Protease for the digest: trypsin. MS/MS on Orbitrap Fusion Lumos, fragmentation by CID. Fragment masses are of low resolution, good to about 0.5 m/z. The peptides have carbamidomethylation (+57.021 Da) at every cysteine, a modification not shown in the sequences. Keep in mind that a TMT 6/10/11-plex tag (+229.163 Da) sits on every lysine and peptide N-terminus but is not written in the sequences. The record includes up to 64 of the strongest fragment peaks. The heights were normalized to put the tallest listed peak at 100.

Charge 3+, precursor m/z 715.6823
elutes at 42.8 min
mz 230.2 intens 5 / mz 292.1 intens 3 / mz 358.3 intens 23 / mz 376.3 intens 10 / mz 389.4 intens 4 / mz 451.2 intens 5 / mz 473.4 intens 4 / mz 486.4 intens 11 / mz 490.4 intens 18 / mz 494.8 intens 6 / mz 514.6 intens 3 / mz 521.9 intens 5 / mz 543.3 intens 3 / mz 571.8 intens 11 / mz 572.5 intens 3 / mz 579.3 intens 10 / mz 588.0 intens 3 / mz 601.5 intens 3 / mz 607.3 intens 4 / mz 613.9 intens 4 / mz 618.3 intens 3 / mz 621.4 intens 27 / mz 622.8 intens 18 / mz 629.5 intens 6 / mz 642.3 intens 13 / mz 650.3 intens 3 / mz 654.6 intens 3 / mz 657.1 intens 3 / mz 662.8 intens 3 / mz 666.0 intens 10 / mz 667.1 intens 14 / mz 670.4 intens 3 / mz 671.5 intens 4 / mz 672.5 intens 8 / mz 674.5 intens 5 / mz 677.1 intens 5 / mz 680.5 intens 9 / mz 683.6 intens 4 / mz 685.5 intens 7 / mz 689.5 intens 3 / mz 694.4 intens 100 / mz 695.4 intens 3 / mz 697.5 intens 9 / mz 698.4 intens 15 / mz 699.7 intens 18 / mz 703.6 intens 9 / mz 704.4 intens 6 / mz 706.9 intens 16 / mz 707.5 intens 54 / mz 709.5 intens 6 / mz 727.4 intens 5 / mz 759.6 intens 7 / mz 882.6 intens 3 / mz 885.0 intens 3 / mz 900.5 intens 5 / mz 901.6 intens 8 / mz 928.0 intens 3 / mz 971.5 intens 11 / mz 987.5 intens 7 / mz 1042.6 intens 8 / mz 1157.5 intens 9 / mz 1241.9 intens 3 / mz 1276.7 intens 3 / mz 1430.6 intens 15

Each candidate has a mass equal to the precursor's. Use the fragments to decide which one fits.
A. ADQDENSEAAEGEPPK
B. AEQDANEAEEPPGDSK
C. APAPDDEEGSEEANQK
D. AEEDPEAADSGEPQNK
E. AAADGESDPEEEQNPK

Final answer: D, AEEDPEAADSGEPQNK.

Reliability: 99%
Fragment assignments:
y1	376.3
y2	490.4
y3	618.3
y6	901.6
y7²⁺	494.8
y9²⁺	588.0
b4	674.5
b6	900.5
b7	971.5
b7²⁺	486.4
b8	1042.6
b8²⁺	521.9
b9	1157.5
b10²⁺	622.8
b12	1430.6
y2-NH3	473.4
y4-H2O	697.5
y4-NH3	698.4
y12-H2O²⁺	727.4
b10-H2O²⁺	613.9
b11-H2O²⁺	642.3
b12-H2O²⁺	706.9
y1-H2O or y4²⁺	358.3